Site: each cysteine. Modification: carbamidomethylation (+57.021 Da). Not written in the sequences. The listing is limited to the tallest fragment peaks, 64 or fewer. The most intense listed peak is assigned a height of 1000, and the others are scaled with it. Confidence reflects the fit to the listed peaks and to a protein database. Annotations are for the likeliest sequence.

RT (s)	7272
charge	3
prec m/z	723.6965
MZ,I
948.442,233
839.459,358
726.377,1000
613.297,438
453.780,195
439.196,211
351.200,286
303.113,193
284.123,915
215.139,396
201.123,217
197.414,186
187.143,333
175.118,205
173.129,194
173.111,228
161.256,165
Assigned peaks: 351.200 is y3 | 613.297 is y5 | 726.377 is y6 | 839.459 is y7 | 215.139 is b2 | 948.442 is b8 | 187.143 is a2 | 284.123 is internal DPA
Peptide call: TLVQEFDDPADVIIFDGFK (prob. 90%)
Mods: none
Calculated monoisotopic mass: 2168.0678 Da
Explained intensity: 69%
Observed mass: 2168.068 Da
Order not fixed by the main ion series: T1-L2, V3-D8, P9-V12, F15-D16, G17-K19

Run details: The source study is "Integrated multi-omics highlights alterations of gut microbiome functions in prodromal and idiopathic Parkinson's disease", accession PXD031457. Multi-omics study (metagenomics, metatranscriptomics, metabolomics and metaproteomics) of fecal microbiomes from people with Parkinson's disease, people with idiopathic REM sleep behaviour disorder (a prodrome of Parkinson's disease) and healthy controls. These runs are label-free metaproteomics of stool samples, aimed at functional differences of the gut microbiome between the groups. Experimental condition: organism: human gut metagenome; material: feces. Enzymatic digestion was performed using trypsin. Data acquired on Q Exactive HF.